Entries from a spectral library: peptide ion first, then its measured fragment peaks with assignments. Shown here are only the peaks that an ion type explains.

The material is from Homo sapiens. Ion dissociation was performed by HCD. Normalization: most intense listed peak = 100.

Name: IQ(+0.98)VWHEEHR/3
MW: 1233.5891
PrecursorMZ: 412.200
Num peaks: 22
102.055 17 imm(E)
110.072 84 imm(H)
158.093 6 y1-NH3
159.092 80 imm(W)
175.119 49 y1
201.124 41 internal Q(+0.98)V-CO
215.139 52 a2
229.118 5 internal Q(+0.98)V
243.135 24 b2
312.180 48 y2
324.146 14 internal WH
354.165 100 y5^2
423.214 9 y3-H2O
438.692 35 y6-NH3^2
441.222 24 y3
447.206 62 y6^2
496.739 46 y7^2
552.255 59 y4-H2O
561.261 64 y8^2
570.264 62 y4
707.321 72 y5
893.401 32 y6
Reliability: 0.90

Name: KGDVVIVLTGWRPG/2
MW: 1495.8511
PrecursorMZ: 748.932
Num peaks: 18
159.092 66 imm(W)
186.124 15 b2
283.141 22 b3-H2O
301.151 44 b3
372.227 28 a4
400.220 42 b4
471.295 35 a5
499.289 47 b5
572.294 29 y5
612.373 38 b6
662.895 27 b12^2
673.341 48 y6
711.446 21 b7
786.427 61 y7
885.499 83 y8
998.583 100 y9
1097.651 49 y10
1368.766 32 y13
Reliability: 0.99

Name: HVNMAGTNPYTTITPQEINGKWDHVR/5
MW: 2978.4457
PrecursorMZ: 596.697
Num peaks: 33
209.141 43 a2
215.140 26 internal TI
226.120 51 internal PQ
233.129 59 internal PY-CO
237.136 44 b2
261.125 19 internal PY
333.167 59 b3-H2O
344.160 21 internal AGTN
351.179 42 b3
355.163 55 internal PQE
411.247 100 y3
482.219 59 b4
493.591 21 y12^3
493.925 23 y12^3 M+1
526.275 43 y4
553.256 40 b5
562.804 21 y9^2
610.278 38 b6
627.321 29 y10^2
682.846 44 y11-NH3^2
693.314 43 b7-H2O
711.334 21 b7
712.353 79 y5
731.377 28 y12-NH3^2
739.878 88 y12^2
790.410 36 y13^2
807.362 33 b8-H2O
825.363 63 b8
897.468 48 y7
1011.515 75 y8
1124.598 39 y9
1253.651 42 y10
1478.753 26 y12
Reliability: 0.99